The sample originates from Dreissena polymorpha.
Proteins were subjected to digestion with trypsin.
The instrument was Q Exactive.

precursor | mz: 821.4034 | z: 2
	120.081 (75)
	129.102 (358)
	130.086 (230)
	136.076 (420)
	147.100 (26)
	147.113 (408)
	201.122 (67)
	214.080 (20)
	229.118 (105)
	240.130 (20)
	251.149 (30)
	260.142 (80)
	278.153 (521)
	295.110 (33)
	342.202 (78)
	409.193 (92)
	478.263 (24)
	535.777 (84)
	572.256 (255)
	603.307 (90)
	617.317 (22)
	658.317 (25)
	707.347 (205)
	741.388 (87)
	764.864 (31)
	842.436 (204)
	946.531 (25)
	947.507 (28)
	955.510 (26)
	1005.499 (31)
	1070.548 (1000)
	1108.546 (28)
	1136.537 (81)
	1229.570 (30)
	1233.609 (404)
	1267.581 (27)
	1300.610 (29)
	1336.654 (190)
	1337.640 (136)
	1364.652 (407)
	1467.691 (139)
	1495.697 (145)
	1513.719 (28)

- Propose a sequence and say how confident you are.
  LDLAGRDLTDYMMK, almost certain, 98%

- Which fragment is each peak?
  {"y1-H2O": 129.102, "y1-NH3": 130.086, "Y immonium": 136.076, "y1": 147.113, "a2": 201.122, "b2": 229.118, "y2-H2O": 260.142, "y2": 278.153, "internal YM": 295.110, "b3": 342.202, "y3": 409.193, "b9++": 478.263, "b10++": 535.777, "y4": 572.256, "y12++": 707.347, "b7": 741.388, "y13++": 764.864, "b10": 1070.548, "y10": 1229.570, "b11": 1233.609, "y11": 1300.610, "a12": 1336.654, "b12": 1364.652, "a13": 1467.691, "b13": 1495.697}

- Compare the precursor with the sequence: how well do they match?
  Calculation gives m/z 821.4024, hence an error of +1.2 ppm.

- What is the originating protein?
  Actin (DPMN_090930, A0A9D4KZI6), residues 179 to 192; the same sequence is also encoded elsewhere (other genes: 2).

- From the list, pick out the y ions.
  y1, y2, y3, y4, y10, y11, y12 and y13.

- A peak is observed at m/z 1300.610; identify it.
  The peak at m/z 1300.610 comes from y11, that is, the last 11 residues (AGRDLTDYMMK), charge 1+.